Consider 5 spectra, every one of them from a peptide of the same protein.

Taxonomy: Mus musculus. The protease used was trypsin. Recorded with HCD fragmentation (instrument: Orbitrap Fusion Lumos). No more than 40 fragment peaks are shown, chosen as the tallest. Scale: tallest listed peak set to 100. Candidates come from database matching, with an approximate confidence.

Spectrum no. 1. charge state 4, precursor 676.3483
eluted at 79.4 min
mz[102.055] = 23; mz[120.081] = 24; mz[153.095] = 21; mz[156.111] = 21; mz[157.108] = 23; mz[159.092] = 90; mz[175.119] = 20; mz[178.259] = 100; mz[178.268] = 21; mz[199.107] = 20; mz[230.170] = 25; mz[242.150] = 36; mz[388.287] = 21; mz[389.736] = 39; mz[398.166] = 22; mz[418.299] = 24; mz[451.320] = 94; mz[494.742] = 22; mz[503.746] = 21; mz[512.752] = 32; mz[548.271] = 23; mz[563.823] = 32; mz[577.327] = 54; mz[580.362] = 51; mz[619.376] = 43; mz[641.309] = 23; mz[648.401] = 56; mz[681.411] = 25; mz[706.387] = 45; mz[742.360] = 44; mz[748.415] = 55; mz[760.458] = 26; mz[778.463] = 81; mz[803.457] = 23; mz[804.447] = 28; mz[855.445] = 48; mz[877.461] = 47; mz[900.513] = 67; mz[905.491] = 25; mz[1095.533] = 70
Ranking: {"[TMTpro]-IGGSEEM[Oxidation]AWLQIC[Carbamidomethyl]EPTEK[TMTpro]": "almost certain, 99%"}
Identified fragments: 451.320: y1 | 159.092: imm W | 778.463: y4 | 1095.533: b8 | 748.415: b5 | 580.362: y2 | 877.461: b6 | 619.376: b4 | 389.736: y4++ | 242.150: internal LQ | 760.458: y4-H2O | 681.411: y3 | 418.299: b1 | 102.055: imm E | 199.107: internal PT

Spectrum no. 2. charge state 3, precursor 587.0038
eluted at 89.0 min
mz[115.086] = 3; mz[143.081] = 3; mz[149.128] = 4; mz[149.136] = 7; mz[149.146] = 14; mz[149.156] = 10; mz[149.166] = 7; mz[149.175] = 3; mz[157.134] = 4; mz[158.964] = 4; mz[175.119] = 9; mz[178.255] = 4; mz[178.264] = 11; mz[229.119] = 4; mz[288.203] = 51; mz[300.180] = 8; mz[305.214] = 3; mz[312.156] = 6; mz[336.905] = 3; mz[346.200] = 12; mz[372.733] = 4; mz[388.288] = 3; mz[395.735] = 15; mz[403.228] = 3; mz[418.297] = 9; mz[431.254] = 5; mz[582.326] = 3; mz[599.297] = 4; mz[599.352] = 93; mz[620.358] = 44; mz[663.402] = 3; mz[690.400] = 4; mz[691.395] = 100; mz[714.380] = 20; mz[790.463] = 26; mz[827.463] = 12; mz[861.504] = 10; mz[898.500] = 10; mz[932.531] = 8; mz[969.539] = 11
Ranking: {"[TMTpro]-ISDAVAALDPVDLR": "almost certain, 99%"}
Identified fragments: 691.395: b4 | 599.352: y5 | 288.203: y2 | 620.358: b3 | 790.463: b5 | 714.380: y6 | 827.463: y7 | 969.539: y9 | 861.504: b6 | 898.500: y8 | 175.119: y1 | 418.297: b1 | 932.531: b7 | 300.180: y5++ | 312.156: internal DPV | 229.119: internal LD | 143.081: internal AA | 305.214: intact tag | 582.326: y5-NH3 | 115.086: internal AA-CO | 403.228: y3 | 663.402: a4

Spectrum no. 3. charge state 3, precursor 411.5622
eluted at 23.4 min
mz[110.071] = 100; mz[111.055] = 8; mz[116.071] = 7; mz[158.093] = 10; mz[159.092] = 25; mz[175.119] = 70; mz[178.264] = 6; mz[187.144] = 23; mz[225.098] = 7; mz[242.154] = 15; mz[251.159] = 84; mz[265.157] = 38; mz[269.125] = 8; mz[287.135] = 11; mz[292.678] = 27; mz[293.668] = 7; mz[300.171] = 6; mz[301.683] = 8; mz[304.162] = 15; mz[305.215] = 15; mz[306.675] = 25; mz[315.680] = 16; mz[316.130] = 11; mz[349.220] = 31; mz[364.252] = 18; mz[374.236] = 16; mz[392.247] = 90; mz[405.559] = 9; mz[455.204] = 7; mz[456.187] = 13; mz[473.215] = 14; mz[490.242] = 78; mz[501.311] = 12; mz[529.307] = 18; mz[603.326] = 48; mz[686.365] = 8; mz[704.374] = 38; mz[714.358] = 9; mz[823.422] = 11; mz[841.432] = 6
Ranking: {"[TMTpro]-SHTIWER": "almost certain, 99%"}
Identified fragments: 110.071: imm H | 392.247: b1 | 490.242: y3 | 175.119: y1 | 603.326: y4 | 704.374: y5 | 265.157: b2++ | 159.092: imm W | 306.675: b3-H2O++ | 529.307: b2 | 364.252: a1 | 315.680: b3++ | 304.162: y2 | 305.215: intact tag | 473.215: y3-NH3 | 501.311: a2 | 287.135: y2-NH3 | 316.130: internal WE | 823.422: y6-H2O | 158.093: y1-NH3 | 405.559: precursor-H2O+++ | 686.365: y5-H2O | 300.171: internal IW | 841.432: y6

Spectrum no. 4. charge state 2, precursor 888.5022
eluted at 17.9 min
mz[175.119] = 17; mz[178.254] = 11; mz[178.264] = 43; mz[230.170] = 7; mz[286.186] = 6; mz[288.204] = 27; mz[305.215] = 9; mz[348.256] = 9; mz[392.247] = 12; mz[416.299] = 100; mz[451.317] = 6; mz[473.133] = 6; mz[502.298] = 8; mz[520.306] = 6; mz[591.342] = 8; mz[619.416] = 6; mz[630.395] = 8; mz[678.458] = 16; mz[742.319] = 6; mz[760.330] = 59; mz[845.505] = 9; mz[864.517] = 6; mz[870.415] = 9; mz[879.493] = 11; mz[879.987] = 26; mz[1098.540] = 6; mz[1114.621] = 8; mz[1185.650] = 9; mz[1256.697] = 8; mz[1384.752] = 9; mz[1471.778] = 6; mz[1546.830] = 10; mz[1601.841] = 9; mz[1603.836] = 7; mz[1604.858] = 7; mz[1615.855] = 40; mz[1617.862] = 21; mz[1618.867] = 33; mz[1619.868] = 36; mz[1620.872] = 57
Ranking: {"[TMTpro]-SQAASYGEAK[TMTpro]R": "almost certain, 99%"}
Identified fragments: 879.987: precursor-NH3++ | 175.119: y1 | 678.458: y3 | 392.247: b1 | 879.493: precursor-H2O++ | 1185.650: y8 | 1384.752: y10 | 305.215: intact tag | 591.342: b3 | 502.298: b2-H2O | 1114.621: y7 | 1256.697: y9 | 520.306: b2 | 1098.540: b8 | 864.517: y5

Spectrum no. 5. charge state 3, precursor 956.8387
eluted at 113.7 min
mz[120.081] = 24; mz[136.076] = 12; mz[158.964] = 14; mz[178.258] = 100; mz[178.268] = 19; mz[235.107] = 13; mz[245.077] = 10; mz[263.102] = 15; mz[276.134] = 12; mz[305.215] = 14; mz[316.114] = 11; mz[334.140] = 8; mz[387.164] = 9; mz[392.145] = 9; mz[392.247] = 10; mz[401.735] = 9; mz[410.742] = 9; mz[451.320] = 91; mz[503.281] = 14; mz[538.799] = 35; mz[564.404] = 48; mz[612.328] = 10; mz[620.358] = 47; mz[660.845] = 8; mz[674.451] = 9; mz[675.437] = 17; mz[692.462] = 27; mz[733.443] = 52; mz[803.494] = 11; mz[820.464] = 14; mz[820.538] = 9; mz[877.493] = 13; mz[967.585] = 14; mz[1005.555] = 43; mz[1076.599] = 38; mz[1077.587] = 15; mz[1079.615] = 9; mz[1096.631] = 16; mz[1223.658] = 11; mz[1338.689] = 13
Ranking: {"[TMTpro]-SLDLSGQAFDEAYAEFQQLK[TMTpro]": "almost certain, 99%"}
Identified fragments: 451.320: y1 | 733.443: b4 | 564.404: y2 | 620.358: b3 | 1005.555: b7 | 1076.599: b8 | 692.462: y3 | 120.081: imm F | 675.437: y3-NH3 | 1096.631: y6 | 263.102: internal FD | 305.215: intact tag | 967.585: y5 | 877.493: b6 | 235.107: internal AY | 1338.689: b10 | 276.134: internal FQ | 136.076: imm Y | 1223.658: b9 | 803.494: y4-NH3 | 316.114: internal DEA | 392.247: b1 | 245.077: internal DE | 1079.615: y6-NH3 | 674.451: y3-H2O | 392.145: internal FDE | 334.140: internal AFD

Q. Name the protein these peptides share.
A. Myomesin 2 (Myom2, Q14BI5).

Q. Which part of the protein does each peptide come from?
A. SQAASYGEAKR (91-101), SHTIWER (162-168), ISDAVAALDPVDLR (471-484), IGGSEEMAWLQICEPTEK (1279-1296), SLDLSGQAFDEAYAEFQQLK (1315-1334).

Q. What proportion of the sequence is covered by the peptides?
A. 70 of 1463 residues, which is 5%.